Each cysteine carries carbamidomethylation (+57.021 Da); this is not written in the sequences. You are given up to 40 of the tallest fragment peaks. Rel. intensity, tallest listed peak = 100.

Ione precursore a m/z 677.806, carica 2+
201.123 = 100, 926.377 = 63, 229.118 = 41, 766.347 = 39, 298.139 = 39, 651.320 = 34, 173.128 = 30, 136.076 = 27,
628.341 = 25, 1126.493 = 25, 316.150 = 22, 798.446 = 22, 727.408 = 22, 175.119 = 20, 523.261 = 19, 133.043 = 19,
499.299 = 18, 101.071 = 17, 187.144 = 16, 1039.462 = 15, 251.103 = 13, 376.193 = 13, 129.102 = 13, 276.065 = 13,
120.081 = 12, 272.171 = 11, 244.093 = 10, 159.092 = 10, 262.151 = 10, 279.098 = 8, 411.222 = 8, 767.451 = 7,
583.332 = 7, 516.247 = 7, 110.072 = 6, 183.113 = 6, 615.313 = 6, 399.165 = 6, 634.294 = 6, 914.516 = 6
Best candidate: DLSLCDQFNSR (99%)
Modifications: only the fixed ones | Calculated mass: 1353.5983 Da | Species: Dicentrarchus labrax | Residues the ladder does not order: D1-L2
Identified fragments:
201.123 = 100 a2, 926.377 = 63 y7, 229.118 = 41 b2, 766.347 = 39 y6, 298.139 = 39 b3-H2O, 651.320 = 34 y5, 173.128 = 30 ?, 136.076 = 27 ?,
628.341 = 25 ?, 1126.493 = 25 y9, 316.150 = 22 b3, 798.446 = 22 ?, 727.408 = 22 ?, 175.119 = 20 y1, 523.261 = 19 y4, 133.043 = 19 immonium C(cam),
499.299 = 18 ?, 101.071 = 17 immonium Q, 187.144 = 16 ?, 1039.462 = 15 y8, 251.103 = 13 ?, 376.193 = 13 y3, 129.102 = 13 ?, 276.065 = 13 internal-CD,
120.081 = 12 immonium F, 272.171 = 11 ?, 244.093 = 10 internal-DQ, 159.092 = 10 ?, 262.151 = 10 y2, 279.098 = 8 ?, 411.222 = 8 b4-H2O, 767.451 = 7 ?,
583.332 = 7 ?, 516.247 = 7 ?, 110.072 = 6 ?, 183.113 = 6 ?, 615.313 = 6 ?, 399.165 = 6 ?, 634.294 = 6 y5-NH3, 914.516 = 6 ?

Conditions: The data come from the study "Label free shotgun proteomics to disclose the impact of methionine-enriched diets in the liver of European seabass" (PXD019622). Taxonomy: Dicentrarchus labrax. Recorded for this sample: material: liver; time: 85 days of feeding. Digestion enzyme: trypsin. The mass spectrometer was Q Exactive.